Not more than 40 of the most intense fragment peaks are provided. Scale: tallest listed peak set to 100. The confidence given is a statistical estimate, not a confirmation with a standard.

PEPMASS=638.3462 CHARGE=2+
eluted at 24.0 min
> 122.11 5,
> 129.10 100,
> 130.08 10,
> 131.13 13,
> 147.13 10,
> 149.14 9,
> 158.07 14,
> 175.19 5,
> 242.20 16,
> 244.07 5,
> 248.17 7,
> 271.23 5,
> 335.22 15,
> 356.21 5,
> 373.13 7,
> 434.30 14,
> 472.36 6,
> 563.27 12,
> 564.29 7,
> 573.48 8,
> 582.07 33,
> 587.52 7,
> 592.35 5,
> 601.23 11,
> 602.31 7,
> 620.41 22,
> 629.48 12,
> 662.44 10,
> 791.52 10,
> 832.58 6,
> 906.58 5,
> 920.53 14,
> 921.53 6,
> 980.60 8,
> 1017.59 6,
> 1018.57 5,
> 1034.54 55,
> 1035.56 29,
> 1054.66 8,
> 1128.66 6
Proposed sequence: LKNEEVEVSTK
Est. probability: 99%
Competing matches: none
Modifications: none
Precursor error: +4.7 ppm
Share of listed intensity explained: 66%
Cleavages seen: 10 of 10
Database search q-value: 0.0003
Protein: DNA repair protein, putative (Tb11.01.0530, Q384L8)
Position in protein: 546-556
Species: Trypanosoma brucei
Order taken from the database: none
Fragment annotation:
mz,ion
129.10,y1-18
147.13,y1
242.20,b2
248.17,y2
335.22,y3
356.21,b3
434.30,y4
563.27,y5
582.07,y10(2+)
629.48,p-18(2+)
662.44,y6
791.52,y7
920.53,y8
921.53,y8 13C
1017.59,y9-17
1034.54,y9
1035.56,y9 13C

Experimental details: The sample analysed here came from Trypanosoma brucei. Experimental condition: strain: procyclic form 29-13; material: mitochondrial extract; extract: streptavidin pulldown of biotinylated proteins; genotype: RESC8-TurboID, RESC14 RNAi. enzyme=trypsin. Recorded with HCD fragmentation (instrument: Orbitrap Fusion Lumos). Fragment masses are of low resolution, good to about 0.5 m/z.